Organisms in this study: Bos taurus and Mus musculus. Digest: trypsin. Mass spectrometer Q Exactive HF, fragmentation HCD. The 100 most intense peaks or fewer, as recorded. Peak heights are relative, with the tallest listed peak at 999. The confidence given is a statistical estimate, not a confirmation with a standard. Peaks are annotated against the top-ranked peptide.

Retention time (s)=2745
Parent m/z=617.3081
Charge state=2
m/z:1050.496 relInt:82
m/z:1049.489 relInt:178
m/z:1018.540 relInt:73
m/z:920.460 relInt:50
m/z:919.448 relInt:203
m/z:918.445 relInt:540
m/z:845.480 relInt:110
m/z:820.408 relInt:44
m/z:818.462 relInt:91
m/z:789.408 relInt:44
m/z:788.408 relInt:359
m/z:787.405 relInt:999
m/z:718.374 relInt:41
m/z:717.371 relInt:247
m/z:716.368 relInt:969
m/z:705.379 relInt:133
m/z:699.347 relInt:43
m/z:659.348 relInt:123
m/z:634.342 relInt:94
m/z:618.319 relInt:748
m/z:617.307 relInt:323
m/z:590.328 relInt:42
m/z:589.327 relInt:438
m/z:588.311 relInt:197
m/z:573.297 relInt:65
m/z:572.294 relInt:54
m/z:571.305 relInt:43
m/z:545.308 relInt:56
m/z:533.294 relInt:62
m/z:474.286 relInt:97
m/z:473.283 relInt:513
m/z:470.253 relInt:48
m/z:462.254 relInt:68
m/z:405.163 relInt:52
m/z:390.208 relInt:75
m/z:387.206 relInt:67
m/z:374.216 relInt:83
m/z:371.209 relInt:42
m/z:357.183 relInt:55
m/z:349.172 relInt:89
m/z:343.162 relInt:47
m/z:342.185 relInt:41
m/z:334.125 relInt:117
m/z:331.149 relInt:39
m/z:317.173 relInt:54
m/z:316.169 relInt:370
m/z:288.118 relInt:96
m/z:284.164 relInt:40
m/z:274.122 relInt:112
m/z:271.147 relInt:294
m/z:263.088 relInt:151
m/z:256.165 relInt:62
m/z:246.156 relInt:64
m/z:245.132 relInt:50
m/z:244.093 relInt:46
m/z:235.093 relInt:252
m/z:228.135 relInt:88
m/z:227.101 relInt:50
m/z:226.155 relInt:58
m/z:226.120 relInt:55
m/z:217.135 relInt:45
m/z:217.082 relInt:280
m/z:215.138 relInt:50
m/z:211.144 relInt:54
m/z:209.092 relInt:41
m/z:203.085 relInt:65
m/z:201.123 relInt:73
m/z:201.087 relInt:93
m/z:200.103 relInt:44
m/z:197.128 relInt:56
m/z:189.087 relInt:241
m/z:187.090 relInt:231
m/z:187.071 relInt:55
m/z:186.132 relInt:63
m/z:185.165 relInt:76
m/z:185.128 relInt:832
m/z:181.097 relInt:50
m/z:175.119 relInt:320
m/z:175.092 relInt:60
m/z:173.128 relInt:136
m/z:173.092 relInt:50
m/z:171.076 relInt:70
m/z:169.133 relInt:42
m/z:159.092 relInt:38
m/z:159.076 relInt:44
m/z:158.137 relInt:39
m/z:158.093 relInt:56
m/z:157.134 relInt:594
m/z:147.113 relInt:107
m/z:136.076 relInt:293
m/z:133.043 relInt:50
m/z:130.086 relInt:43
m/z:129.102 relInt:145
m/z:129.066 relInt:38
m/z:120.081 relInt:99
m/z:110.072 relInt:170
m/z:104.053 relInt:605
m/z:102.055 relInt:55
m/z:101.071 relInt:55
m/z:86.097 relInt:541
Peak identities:
m/z 175.12: y1+
m/z 246.16: y2+
m/z 374.22: y3+
m/z 473.28: y4+
m/z 588.31: y5+
m/z 659.35: y6+
m/z 716.37: y7+
m/z 787.41: y8+
m/z 918.45: y9+
m/z 1049.49: y10+
m/z 185.13: b2+
m/z 316.17: b3+
m/z 158.09: y1-NH3+
m/z 699.35: y7-NH3+
m/z 157.13: a2+
m/z 617.31: precursor++
m/z 129.07: int AG
m/z 159.08: int AD-CO
m/z 187.07: int AD
m/z 200.10: int QA
m/z 203.09: int MA
m/z 217.14: int LM-CO
m/z 228.14: int VQ
m/z 235.09: int MM-CO
m/z 244.09: int GAD
m/z 245.13: int LM
m/z 263.09: int MM
m/z 334.13: int MMA
m/z 343.16: int DVQ
m/z 86.10: imm. L/I
m/z 101.07: imm. Q
m/z 104.05: imm. M
m/z 158.14: a2+ iso1
m/z 186.13: b2+ iso1
m/z 317.17: b3+ iso1
m/z 474.29: y4+ iso1
m/z 717.37: y7+ iso1
m/z 718.37: y7+ iso2
m/z 788.41: y8+ iso1
m/z 789.41: y8+ iso2
m/z 919.45: y9+ iso1
m/z 920.46: y9+ iso2
m/z 1050.50: y10+ iso1
Best match: ALMMAGADVQAR - 99%
Chemical formula: C50H88N16O16S2 | Monoisotopic mass: 1232.6006 Da | Mass error: +0.9 ppm | Protein: Ankyrin repeat domain-containing protein 33B (Ankrd33b, Q3U0L2) | Protein positions: 204-215 | Measured neutral mass: 1232.602 Da | Stretches of unproven order: A1-L2